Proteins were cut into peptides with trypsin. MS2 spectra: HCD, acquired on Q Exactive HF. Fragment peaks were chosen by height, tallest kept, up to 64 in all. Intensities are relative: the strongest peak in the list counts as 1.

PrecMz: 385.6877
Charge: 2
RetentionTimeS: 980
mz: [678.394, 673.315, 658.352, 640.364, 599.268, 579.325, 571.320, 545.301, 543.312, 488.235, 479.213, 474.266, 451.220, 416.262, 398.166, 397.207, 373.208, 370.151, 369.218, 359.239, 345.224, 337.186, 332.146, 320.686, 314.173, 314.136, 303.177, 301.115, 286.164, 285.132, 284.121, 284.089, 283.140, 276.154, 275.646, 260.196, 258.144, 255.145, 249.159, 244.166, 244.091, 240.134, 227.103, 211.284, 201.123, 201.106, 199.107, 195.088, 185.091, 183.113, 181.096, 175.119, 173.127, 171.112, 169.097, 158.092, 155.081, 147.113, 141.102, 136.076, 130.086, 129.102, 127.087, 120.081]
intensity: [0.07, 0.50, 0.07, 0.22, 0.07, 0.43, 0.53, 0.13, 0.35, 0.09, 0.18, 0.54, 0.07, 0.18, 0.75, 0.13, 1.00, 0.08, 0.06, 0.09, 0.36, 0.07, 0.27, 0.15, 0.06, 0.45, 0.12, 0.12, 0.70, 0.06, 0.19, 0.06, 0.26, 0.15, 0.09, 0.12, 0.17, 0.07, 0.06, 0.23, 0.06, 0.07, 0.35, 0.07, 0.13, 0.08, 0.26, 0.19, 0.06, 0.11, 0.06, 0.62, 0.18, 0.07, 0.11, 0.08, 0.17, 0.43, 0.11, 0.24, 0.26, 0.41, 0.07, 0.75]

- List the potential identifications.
  DNAPPEK
Probability correct: 90%

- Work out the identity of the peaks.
  373.208: y3
398.166: b4
147.113: y1
129.102: y1-H2O
283.140: internal-NAP
130.086: y1-NH3
258.144: y2-H2O
276.154: y2
301.115: b3
284.089: b3-NH3